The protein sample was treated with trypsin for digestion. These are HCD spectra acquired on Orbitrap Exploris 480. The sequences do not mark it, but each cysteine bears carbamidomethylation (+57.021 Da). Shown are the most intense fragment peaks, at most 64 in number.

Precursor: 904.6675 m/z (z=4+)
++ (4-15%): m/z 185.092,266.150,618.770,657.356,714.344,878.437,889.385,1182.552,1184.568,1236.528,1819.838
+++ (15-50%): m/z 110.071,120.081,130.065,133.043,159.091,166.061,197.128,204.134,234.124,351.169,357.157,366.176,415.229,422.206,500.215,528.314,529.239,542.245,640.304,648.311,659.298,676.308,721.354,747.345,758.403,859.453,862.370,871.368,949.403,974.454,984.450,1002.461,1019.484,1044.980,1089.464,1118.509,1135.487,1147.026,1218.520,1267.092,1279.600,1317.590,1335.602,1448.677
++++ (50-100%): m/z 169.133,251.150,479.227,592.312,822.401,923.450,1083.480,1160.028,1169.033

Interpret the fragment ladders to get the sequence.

Taking the precursor at m/z 904.6675 with its charge of 4+, we get a neutral mass of 3614.641 Da.

y ions in order from the C-terminus, measured from water plus a proton (19.018):
y2 204.134: +185.116 = possibly G + K (order not shown)
y3 351.169: +147.035 = M(+15.99)
y4 422.206: +71.037 = A
y5 479.227: +57.021 = G
y6 592.312: +113.085 = L/I
y7 721.354: +129.042 = E
y8 822.401: +101.047 = T
y9 923.450: +101.049 = T
y10 1083.480: +160.030 = C(+57.02)
y11 1182.552: +99.072 = V
y12 1279.600: +97.048 = P
Whole peptide (MH+) minus the last y ion: 2336.05 = residues not identified by this step

b fragments, read from the N-terminus, starting with one proton (1.007):
b2 251.150: +250.143 = possibly H + L/I (order not shown)
b3 366.176: +115.026 = D
b4 529.239: +163.063 = Y
b5 676.308: +147.069 = F
b6 747.345: +71.037 = A
b7 862.370: +115.025 = D
b8 949.403: +87.033 = S
b9 1135.487: +186.084 = W
b10 1236.528: +101.041 = T
b11 1335.602: +99.074 = V
b12 1448.677: +113.075 = L/I
b 1819.838: +371.161 = residues not identified by this step

Joining the ladders at b 1819.838 and y 1279.600: 517.22 = residues not identified by this step

Partial sequence: <250.143>DYFADSWTVL<371.161><517.22>PVCTTELGAM[Oxidation]<185.116>. L is written for L/I.

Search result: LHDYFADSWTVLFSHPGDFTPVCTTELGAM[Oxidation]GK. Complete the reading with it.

250.143 = LH (calculated 250.143)
371.161 = FSH (calculated 371.159)
517.22 = PGDFT (calculated 517.217)
185.116 = GK (calculated 185.116)
Total: 3614.649 Da calculated, 3614.641 Da from the precursor.

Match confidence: almost certain
What each peak is:
- y5, 479.227
- y10, 1083.480
- b20-18^2+, 1160.028
- b2, 251.150
- internal PV-28, 169.133
- b20^2+, 1169.033
- y9, 923.450
- y6, 592.312
- y8, 822.401
- immonium C(cam), 133.043
- y7, 721.354
- y12^2+, 640.304
- immonium W, 159.091
- b3, 366.176
- b7, 862.370
- b8, 949.403
- b5, 676.308
- y5-64, 415.229
- b22^2+, 1267.092
- y10-64, 1019.484
- y2, 204.134
- internal PV, 197.128
- b19^2+, 1118.509
- immonium F, 120.081
- y9-64, 859.453
- immonium H, 110.071
- y4, 422.206
- internal PVC, 357.157
- y6-64, 528.314
- b12, 1448.677
- b4, 529.239
- y12, 1279.600
- y3, 351.169
- y8-64, 758.403
- b11-18^2+, 659.298
- b9, 1135.487
- b18^2+, 1044.980
- b10-18, 1218.520
- b6, 747.345
- b11-18, 1317.590
- a5, 648.311
- y10^2+, 542.245
- b11, 1335.602
- b10, 1236.528
- y11, 1182.552
- b10^2+, 618.770
- y7-64, 657.356
- b15, 1819.838